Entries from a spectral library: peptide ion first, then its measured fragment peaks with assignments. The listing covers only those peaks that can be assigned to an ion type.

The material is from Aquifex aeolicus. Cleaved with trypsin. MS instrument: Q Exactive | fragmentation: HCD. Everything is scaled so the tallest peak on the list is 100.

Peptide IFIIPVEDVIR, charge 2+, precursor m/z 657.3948
    {1200.692, 2.3} y10
    {1053.629, 18.8} y9
    {940.545, 19.1} y8
    {827.461, 100.0} y7
    {810.434, 2.0} y7-NH3
    {730.409, 3.6} y6
    {631.341, 3.4} y5
    {540.265, 2.0} internal-PVEDV
    {502.297, 2.9} y4
    {470.777, 1.3} y8(2+)
    {441.198, 1.7} internal-PVED
    {414.234, 10.0} y7(2+)
    {387.271, 5.0} y3
    {374.243, 25.2} b3
    {326.170, 1.1} internal-PVE
    {261.159, 65.0} b2
    {233.165, 24.3} a2
    {227.175, 1.7} internal-II
    {211.144, 1.0} internal-IP
    {199.180, 4.6} internal-II-CO
    {197.128, 1.4} internal-PV
    {183.149, 1.2} internal-IP-CO
    {175.119, 4.3} y1
    {169.133, 1.7} internal-PV-CO
Est. probability: 0.99

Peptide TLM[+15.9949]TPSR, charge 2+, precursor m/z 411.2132
    {607.287, 72.1} y5
    {589.278, 11.1} y5-H2O
    {543.288, 46.8} y5-CH4SO
    {460.251, 32.1} y4
    {442.240, 2.3} y4-H2O
    {362.176, 2.8} b3
    {360.689, 4.8} y6(2+)
    {359.204, 20.1} y3
    {351.684, 4.3} y6-H2O(2+)
    {342.178, 4.9} y3-NH3
    {298.176, 2.3} b3-CH4SO
    {295.143, 7.1} y5-H2O(2+)
    {261.126, 2.7} internal-LM[+15.9949]
    {249.091, 2.5} internal-M[+15.9949]T
    {221.624, 4.4} y4-H2O(2+)
    {221.094, 2.6} internal-M[+15.9949]T-CO
    {215.139, 14.2} b2
    {197.129, 9.2} b2-H2O
    {187.144, 100.0} a2
    {175.119, 8.9} y1
    {158.092, 3.0} y1-NH3
Est. probability: 0.99

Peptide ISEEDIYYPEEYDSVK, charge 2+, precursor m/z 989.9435
    {1865.809, 2.4} y15
    {1649.725, 5.5} y13
    {1520.672, 10.9} y12
    {1405.648, 11.8} y11
    {1292.567, 63.2} y10
    {1129.503, 59.3} y9
    {1111.489, 2.6} y9-H2O
    {966.440, 100.0} y8
    {948.429, 3.4} y8-H2O
    {869.391, 2.7} y7
    {850.382, 3.9} b7
    {740.345, 7.7} y6
    {721.266, 3.9} internal-PEEYDS
    {687.313, 4.8} b6
    {669.309, 3.4} b6-H2O
    {659.324, 6.0} a6
    {634.232, 10.6} internal-PEEYD
    {611.302, 10.3} y5
    {574.234, 29.8} b5
    {556.224, 15.6} b5-H2O
    {546.240, 6.8} a5
    {521.226, 2.3} internal-EDIY
    {519.208, 3.8} internal-YPEE
    {487.205, 2.6} internal-EEDI
    {461.151, 24.5} internal-SEED
    {459.207, 5.1} b4
    {448.241, 5.3} y4
    {441.196, 4.1} b4-H2O
    {392.182, 4.1} internal-DIY
    {374.118, 8.7} internal-EED
    {358.159, 5.3} internal-EDI
    {356.142, 4.6} internal-PEE
    {356.108, 5.9} internal-EED-H2O
    {346.124, 8.5} internal-SEE
    {333.214, 5.1} y3
    {330.166, 4.2} b3
    {327.133, 2.1} internal-YY
    {312.155, 11.2} b3-H2O
    {277.155, 2.4} internal-IY
    {259.092, 3.4} internal-EE
    {245.076, 3.9} internal-ED
    {241.082, 3.0} internal-EE-H2O
    {229.119, 2.2} internal-DI
    {217.081, 7.9} internal-SE
    {201.123, 8.0} b2
    {199.071, 2.4} internal-SE-H2O
    {183.113, 7.8} b2-H2O
    {173.128, 3.0} a2
Est. probability: 0.99

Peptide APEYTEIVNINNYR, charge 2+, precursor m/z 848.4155
    {1527.741, 30.5} y12
    {1398.694, 49.8} y11
    {1235.634, 100.0} y10
    {1134.591, 58.2} y9
    {1005.553, 69.0} y8
    {903.433, 11.6} b8
    {892.463, 95.1} y7
    {804.382, 18.5} b7
    {793.396, 79.9} y6
    {776.378, 11.0} y6-NH3
    {691.290, 12.5} b6
    {679.357, 19.0} y5
    {673.278, 9.7} b6-H2O
    {620.259, 24.2} internal-PEYTE
    {566.272, 21.6} y4
    {562.257, 8.6} b5
    {544.241, 12.4} b5-H2O
    {461.201, 13.8} b4
    {433.207, 14.9} a4
    {390.166, 28.2} internal-PEY
    {298.140, 43.6} b3
    {280.129, 12.1} b3-H2O
    {227.103, 40.4} internal-PE
    {175.119, 24.5} y1
    {169.098, 33.7} b2
Est. probability: 0.90

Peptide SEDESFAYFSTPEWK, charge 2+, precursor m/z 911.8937
    {1606.704, 9.8} y13
    {1491.675, 6.0} y12
    {1362.636, 27.1} y11
    {1275.603, 29.4} y10
    {1128.536, 57.2} y9
    {1057.498, 59.5} y8
    {929.350, 3.1} b8
    {894.435, 54.2} y7
    {766.288, 6.5} b7
    {747.367, 34.4} y6
    {729.357, 3.1} y6-H2O
    {677.240, 6.7} b6-H2O
    {660.334, 22.0} y5
    {642.324, 3.8} y5-H2O
    {559.287, 100.0} y4
    {548.188, 10.0} b5
    {541.279, 3.3} y4-H2O
    {530.174, 9.3} b5-H2O
    {479.177, 4.1} internal-DESF
    {462.233, 3.3} y3
    {461.155, 14.2} b4
    {444.222, 3.3} y3-H2O
    {443.141, 7.6} b4-H2O
    {433.159, 5.9} a4
    {413.182, 7.3} internal-PEW
    {382.176, 2.9} internal-FAY
    {374.120, 3.9} internal-EDE
    {356.108, 3.5} internal-EDE-H2O
    {333.192, 32.3} y2
    {332.108, 46.7} b3
    {316.164, 2.8} y2-NH3
    {314.098, 16.7} b3-H2O
    {306.145, 4.2} internal-SFA
    {245.076, 25.4} internal-ED
    {235.107, 4.5} internal-SF
    {227.102, 8.8} internal-PE
    {227.067, 4.0} internal-ED-H2O
    {217.082, 29.4} b2
    {207.112, 3.5} internal-SF-CO
    {199.071, 6.4} b2-H2O
    {189.087, 21.0} a2
Est. probability: 0.99